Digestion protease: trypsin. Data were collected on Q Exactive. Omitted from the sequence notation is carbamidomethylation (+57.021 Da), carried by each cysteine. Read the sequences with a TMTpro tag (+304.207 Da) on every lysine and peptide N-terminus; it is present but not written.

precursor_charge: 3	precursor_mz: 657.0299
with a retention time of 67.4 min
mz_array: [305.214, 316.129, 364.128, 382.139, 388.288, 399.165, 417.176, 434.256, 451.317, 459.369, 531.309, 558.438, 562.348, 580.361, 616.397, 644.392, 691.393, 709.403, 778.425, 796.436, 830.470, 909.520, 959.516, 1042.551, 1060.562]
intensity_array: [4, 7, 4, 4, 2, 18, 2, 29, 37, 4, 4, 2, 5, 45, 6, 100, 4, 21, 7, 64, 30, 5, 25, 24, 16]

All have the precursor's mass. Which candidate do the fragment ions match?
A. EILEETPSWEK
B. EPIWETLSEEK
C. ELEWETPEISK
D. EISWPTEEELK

B
The number of matched b and y ions is 3 for A, 11 for B, 2 for C and 2 for D.

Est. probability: 0.99
Fragment matches: intact tag (305.21) | int WE (316.13) | int WET-H2O (399.17) | int WET (417.18) | b1 (434.26) | y1 (451.32) | b2 (531.31) | y2-H2O (562.35) | y2 (580.36) | a3 (616.40) | b3 (644.39) | y3-H2O (691.39) | y3 (709.40) | y4-H2O (778.43) | y4 (796.44) | b4 (830.47) | y5 (909.52) | b5 (959.52) | b6-H2O (1042.55) | b6 (1060.56)